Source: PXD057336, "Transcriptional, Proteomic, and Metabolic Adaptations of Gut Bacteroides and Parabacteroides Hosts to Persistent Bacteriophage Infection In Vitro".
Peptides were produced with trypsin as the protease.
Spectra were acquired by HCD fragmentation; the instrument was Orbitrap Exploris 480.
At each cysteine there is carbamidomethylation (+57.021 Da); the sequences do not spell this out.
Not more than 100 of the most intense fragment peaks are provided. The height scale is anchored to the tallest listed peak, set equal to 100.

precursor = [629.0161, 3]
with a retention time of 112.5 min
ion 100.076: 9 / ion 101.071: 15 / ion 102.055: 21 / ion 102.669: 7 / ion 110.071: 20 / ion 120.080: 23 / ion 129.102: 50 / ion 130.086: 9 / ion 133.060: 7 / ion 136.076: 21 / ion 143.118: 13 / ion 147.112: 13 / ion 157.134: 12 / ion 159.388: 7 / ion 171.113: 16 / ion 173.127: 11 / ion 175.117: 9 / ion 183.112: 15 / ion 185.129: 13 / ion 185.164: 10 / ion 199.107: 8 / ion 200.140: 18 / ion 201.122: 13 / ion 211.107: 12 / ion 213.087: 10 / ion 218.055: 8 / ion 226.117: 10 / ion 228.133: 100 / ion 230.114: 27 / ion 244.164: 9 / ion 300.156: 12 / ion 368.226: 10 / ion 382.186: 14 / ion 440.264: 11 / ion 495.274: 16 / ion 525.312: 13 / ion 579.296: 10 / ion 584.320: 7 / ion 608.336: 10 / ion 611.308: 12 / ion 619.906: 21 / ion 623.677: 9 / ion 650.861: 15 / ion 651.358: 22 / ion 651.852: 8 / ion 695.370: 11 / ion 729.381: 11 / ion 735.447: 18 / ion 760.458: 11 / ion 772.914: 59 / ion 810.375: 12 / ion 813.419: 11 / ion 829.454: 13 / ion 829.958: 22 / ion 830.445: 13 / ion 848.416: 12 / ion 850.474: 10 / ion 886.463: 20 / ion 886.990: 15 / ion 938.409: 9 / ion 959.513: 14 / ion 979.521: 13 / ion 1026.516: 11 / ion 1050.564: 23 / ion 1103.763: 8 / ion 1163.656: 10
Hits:
- INIPFHIAEDPLHAVAK - 0.99
Modified residues: none
Elemental formula: C88H137N23O23
Theoretical neutral mass: 1884.0258 Da
Error: +0.4 ppm
Intensity explained: 51%
Bond coverage: 10 of 16
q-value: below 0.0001
Neutral mass: 1884.026 Da
What each peak is: 228.133 [b2]; 772.914 [y14^2+]; 129.102 [y1-H2O]; 120.080 [immonium F]; 1050.564 [y10]; 829.958 [y15^2+ 13C]; 651.358 [y12^2+ 13C]; 102.055 [immonium E]; 886.463 [y16^2+]; 110.071 [immonium H]; 200.140 [a2]; 735.447 [y7]; 650.861 [y12^2+]; 382.186 [internal PFH]; 525.312 [y5]; 979.521 [y9]; 201.122 [y2-NH3]; 829.454 [y15^2+]; 147.112 [y1]; 211.107 [b2-NH3]; 368.226 [y7^2+]; 850.474 [y8]; 130.086 [y1-NH3]